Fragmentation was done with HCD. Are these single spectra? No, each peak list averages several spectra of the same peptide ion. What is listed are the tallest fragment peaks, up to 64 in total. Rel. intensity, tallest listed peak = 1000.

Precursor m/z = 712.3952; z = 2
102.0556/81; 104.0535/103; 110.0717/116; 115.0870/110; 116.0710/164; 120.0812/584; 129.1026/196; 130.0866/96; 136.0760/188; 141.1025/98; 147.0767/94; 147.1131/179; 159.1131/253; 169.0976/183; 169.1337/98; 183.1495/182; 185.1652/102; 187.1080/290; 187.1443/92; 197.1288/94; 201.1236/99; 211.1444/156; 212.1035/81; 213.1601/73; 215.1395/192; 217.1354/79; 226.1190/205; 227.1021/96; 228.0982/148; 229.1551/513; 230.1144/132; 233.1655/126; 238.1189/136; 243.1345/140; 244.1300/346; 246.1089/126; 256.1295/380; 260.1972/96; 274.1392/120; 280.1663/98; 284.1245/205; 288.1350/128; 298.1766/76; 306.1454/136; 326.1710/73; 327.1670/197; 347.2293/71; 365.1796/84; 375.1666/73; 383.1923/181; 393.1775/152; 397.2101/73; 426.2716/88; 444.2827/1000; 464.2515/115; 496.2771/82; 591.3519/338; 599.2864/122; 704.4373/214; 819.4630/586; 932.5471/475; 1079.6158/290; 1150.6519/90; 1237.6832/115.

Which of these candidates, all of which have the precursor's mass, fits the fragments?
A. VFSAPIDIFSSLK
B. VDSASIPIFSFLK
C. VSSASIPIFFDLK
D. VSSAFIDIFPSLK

Answer D: VSSAFIDIFPSLK. b and y ions with a match: 3 for A, 3 for B, 7 for C and 13 for D.

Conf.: 0.99
Peak identities:
immonium F 120.0812
y1-H2O 129.1026
y1-NH3 130.0866
y1 147.1131
a2 159.1131
b2-H2O 169.0976
b2 187.1080
internal SL 201.1236
internal SSA-H2O 228.0982
internal SSA 246.1089
b3-H2O 256.1295
y2 260.1972
b3 274.1392
internal PSL-H2O 280.1663
internal SAF-H2O 288.1350
internal PSL 298.1766
internal SAF 306.1454
b4-H2O 327.1670
y3 347.2293
internal SSAF 393.1775
y4-H2O 426.2716
y4 444.2827
y5 591.3519
y6 704.4373
y7 819.4630
y8 932.5471
y9 1079.6158
y10 1150.6519
y11 1237.6832